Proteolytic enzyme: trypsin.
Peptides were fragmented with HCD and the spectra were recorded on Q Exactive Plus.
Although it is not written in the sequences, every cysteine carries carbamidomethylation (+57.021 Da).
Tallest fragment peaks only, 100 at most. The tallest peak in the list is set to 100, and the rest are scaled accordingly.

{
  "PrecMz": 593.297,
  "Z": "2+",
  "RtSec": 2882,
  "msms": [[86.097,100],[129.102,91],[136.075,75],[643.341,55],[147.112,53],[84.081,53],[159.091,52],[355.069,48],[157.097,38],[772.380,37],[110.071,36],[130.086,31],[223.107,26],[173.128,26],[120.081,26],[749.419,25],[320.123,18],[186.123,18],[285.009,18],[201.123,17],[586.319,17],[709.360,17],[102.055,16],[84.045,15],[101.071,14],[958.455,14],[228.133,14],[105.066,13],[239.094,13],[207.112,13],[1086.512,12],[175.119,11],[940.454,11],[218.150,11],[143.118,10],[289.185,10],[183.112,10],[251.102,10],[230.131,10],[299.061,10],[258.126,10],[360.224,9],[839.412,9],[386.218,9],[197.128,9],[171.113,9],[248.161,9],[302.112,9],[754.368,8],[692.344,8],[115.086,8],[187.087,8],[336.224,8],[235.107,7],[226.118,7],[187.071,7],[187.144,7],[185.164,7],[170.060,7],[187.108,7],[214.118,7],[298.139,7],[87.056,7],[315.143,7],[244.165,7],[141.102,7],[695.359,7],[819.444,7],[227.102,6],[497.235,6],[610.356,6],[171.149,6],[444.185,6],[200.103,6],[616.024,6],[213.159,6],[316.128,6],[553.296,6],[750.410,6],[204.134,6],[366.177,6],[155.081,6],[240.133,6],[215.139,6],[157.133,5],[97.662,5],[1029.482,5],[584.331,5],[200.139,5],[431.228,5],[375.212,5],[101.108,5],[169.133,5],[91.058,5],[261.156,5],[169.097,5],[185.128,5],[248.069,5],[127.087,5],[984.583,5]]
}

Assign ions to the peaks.
  147.112 y1 +K
  218.150 y2 +A
  289.185 y3 +A
  360.224 y4 +A
  586.319 y6 +PE
  643.341 y7 +G
  772.380 y8 +E
  958.455 y9 +W
  1029.482 y10 +A
  1086.512 y11 +G
  157.097 b2 +VG
  228.133 b3 +A
  130.086 y1-NH3
  201.123 y2-NH3
  754.368 y8-H2O
  940.454 y9-H2O
  129.102 a2
  200.139 a3
  214.118 AAA internal
  298.139 PEA internal
  315.143 GAW internal
  444.185 GAWE internal
  84.045 E-H2O immonium
  84.081 K-NH3 immonium
  101.108 K immonium
  102.055 E immonium
  159.091 W immonium

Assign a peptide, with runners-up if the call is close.
  VGAWEGPEAAAK [confident]

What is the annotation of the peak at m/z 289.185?
m/z 289.185, ion y3, the last 3 residues (AAK), charge 1+.